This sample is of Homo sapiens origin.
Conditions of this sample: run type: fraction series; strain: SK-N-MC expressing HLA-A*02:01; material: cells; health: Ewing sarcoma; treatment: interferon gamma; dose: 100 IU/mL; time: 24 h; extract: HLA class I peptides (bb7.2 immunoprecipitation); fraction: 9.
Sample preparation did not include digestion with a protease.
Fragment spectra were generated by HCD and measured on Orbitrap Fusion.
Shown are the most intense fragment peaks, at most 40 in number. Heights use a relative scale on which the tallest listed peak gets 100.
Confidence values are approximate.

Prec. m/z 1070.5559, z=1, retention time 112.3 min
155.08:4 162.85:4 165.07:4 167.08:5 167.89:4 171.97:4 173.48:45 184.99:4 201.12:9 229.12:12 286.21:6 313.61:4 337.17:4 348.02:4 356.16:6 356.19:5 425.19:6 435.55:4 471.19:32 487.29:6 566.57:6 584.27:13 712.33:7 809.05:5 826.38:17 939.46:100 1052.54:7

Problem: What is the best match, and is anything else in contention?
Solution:
1. [Gln->pyro-Glu]-QMIDLQNLL - 99%

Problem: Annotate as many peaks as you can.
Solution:
y4 487.29
b3 356.16
b4 471.19
b5 584.27
b6 712.33
b7 826.38
b8 939.46
prec-H2O 1052.54
int(ID-CO) 201.12
int(ID) 229.12
int(LQN) 356.19

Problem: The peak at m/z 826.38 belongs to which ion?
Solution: The m/z 826.38 peak is b7, meaning the first 7 residues (QMIDLQN), charge 1+.